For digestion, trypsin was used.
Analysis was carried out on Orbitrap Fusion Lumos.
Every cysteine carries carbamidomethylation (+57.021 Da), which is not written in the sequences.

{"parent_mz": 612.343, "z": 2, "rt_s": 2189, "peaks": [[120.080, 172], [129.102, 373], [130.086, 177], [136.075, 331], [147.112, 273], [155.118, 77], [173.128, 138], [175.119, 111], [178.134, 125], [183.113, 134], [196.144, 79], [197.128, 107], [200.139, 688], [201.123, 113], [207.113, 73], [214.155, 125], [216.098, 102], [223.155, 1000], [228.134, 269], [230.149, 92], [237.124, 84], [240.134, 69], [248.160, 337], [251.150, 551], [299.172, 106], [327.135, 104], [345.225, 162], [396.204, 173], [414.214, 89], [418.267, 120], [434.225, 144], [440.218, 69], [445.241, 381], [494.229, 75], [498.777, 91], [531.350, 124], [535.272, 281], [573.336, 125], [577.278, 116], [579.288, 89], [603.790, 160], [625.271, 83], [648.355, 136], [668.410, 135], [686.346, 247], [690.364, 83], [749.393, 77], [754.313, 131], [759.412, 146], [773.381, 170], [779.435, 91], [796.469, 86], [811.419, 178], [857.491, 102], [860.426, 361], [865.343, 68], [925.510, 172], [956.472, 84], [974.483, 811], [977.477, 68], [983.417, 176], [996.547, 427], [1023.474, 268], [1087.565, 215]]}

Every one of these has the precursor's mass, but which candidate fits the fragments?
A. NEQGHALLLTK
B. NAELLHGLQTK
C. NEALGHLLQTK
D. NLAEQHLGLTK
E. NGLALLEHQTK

Answer: D
Tally of matched b and y ions: 2 for A, 3 for B, 3 for C, 11 for D and 2 for E.

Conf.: 99%
Marked peaks:
- 129.102: y1-H2O+
- 130.086: y1-NH3+
- 147.112: y1+
- 200.139: a2+
- 228.134: b2+
- 230.149: y2-H2O+
- 248.160: y2+
- 299.172: b3+
- 418.267: y4+
- 498.777: y9++
- 531.350: y5+
- 668.410: y6+
- 779.435: y7-NH3+
- 796.469: y7+
- 925.510: y8+
- 996.547: y9+